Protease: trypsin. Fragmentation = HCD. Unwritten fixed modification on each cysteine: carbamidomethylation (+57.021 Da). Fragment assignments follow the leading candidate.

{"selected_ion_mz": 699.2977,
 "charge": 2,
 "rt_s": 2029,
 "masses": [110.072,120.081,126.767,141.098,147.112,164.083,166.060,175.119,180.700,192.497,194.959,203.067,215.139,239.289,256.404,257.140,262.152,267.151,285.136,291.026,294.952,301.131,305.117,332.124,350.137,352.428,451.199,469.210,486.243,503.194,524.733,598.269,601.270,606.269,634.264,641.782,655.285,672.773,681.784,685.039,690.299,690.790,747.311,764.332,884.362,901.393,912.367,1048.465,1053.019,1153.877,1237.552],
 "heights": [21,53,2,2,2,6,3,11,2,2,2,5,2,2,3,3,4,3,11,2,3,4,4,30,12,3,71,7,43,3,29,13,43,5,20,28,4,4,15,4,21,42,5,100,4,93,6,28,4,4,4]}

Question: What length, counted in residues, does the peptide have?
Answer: 11 residues.

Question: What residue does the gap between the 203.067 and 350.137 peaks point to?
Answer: gap=147.070; residue=phenylalanine (F); residue mass=147.068

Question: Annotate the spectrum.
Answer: 110.072 -> Imm-H | 120.081 -> Imm-F | 175.119 -> y1 | 203.067 -> b2 | 257.140 -> int FH-CO | 262.152 -> y2 | 285.136 -> int FH | 301.131 -> int HY | 332.124 -> b3-H2O | 350.137 -> b3 | 451.199 -> y7 2+ | 486.243 -> y4 | 524.733 -> y8 2+ | 598.269 -> y9 2+ | 601.270 -> y5 | 606.269 -> a5 | 634.264 -> b5 | 641.782 -> y10 2+ | 690.299 -> precursor-H2O 2+ | 690.790 -> precursor-NH3 2+ | 747.311 -> y6-NH3 | 764.332 -> y6 | 884.362 -> y7-NH3 | 901.393 -> y7 | 1048.465 -> y8

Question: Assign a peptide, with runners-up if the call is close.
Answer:
  N[Deamidated]SFFHYDSHSR	99%

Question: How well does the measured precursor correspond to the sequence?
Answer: Taking 699.2971 as the calculated m/z, the error equals +0.9 ppm.

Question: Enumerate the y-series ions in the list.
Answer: y1, y2, y4, y5, y6, y7, y8, y9 and y10.